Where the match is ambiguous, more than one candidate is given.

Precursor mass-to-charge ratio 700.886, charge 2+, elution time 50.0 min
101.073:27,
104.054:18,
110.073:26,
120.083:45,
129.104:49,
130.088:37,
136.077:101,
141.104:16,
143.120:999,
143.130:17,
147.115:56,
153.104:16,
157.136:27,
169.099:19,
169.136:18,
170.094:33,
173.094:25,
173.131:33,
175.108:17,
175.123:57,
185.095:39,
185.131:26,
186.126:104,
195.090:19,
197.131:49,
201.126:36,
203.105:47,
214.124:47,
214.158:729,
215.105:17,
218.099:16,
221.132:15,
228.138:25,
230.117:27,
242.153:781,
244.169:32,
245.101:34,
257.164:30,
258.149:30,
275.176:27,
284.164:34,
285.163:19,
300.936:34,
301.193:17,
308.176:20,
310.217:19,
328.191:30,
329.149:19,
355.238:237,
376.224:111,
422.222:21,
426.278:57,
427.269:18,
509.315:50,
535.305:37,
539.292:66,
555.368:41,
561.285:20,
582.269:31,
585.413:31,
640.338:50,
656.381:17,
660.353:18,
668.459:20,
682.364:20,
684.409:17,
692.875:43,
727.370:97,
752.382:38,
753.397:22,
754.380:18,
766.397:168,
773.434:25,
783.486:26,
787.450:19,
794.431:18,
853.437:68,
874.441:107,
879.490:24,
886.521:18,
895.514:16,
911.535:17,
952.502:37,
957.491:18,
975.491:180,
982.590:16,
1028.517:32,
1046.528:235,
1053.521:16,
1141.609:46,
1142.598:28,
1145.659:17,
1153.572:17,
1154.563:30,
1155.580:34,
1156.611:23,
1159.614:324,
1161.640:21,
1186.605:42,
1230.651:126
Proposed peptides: {"(cam)-IALATFSTYTQK": "leaning"}
Neutral mass: 1399.757 Da
Ion assignments: [(101.07, "imm(Q)"), (120.08, "imm(F)"), (129.10, "y_1-H2O"), (130.09, "y_1-NH3"), (136.08, "imm(Y)"), (143.12, "a_1"), (147.12, "y_1"), (157.14, "int AL-CO"), (173.09, "int AT"), (185.13, "int AL"), (214.16, "a_2"), (230.12, "int TQ"), (242.15, "b_2"), (257.16, "y_2-H2O"), (258.15, "y_2-NH3"), (275.18, "y_2"), (355.24, "b_3"), (376.22, "y_3"), (426.28, "b_4"), (509.32, "b_5-H2O"), (539.29, "y_4"), (640.34, "y_5"), (656.38, "b_6-H2O"), (727.37, "y_6"), (874.44, "y_7"), (975.49, "y_8"), (1028.52, "y_9-H2O"), (1046.53, "y_9"), (1141.61, "y_10-H2O"), (1159.61, "y_10"), (1230.65, "y_11")]

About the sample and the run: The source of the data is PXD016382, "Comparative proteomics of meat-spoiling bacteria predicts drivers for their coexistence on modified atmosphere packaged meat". Recorded for this sample: material: bacterial cells; medium: meat simulation medium; time: exponential growth phase. Proteolysis was carried out with trypsin. Fragmentation by HCD; spectra measured on Q Exactive HF-X.